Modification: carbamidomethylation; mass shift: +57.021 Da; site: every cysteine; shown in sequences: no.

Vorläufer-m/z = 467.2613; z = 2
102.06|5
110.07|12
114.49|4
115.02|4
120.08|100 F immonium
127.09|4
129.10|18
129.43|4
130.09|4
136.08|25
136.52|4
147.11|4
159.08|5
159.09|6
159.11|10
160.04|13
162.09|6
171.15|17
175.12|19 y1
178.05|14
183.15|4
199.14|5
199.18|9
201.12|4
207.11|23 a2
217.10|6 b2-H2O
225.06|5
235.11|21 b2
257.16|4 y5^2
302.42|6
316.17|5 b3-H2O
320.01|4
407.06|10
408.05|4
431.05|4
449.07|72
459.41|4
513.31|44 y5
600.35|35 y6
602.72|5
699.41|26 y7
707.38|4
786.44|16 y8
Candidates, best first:
1. FSVSPGALR, probability 0.99
Elemental formula: C42H68N12O12; Theoretical neutral mass: 932.5080 Da; Intensity explained: 50%; Cleavages seen: 5 of 8; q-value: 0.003

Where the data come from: Enzyme used for proteolysis: trypsin. These spectra were measured on Orbitrap Fusion. Charge deconvolution was applied to those fragments whose charge was readable.